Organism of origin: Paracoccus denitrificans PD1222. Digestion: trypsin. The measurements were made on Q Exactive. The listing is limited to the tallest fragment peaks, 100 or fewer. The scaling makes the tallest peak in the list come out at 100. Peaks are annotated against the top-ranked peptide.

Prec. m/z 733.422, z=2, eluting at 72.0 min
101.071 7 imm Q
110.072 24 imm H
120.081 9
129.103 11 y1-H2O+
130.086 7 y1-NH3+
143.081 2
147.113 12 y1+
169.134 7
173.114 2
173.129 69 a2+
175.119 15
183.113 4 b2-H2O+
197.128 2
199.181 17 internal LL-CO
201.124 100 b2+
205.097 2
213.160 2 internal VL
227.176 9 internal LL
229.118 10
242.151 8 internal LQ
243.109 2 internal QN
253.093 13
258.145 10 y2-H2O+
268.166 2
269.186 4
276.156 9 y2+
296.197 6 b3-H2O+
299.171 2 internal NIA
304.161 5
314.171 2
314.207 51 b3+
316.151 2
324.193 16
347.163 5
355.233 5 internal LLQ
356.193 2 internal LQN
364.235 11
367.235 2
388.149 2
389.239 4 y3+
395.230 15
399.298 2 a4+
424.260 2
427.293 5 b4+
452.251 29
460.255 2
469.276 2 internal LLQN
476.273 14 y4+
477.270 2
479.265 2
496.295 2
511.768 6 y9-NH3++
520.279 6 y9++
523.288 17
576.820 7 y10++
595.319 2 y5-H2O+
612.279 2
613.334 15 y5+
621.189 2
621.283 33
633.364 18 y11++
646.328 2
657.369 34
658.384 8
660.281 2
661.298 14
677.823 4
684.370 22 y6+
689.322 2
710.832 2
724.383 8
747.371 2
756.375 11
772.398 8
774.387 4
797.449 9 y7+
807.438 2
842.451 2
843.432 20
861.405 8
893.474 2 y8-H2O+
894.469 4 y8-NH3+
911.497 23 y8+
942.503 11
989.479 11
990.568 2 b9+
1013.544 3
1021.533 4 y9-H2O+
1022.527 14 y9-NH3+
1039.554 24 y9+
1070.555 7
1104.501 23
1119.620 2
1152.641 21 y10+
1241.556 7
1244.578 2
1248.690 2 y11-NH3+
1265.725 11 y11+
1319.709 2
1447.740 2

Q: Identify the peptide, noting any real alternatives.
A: TVLLQNIAHSIEK (very high, 99%)

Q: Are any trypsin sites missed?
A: No missed sites.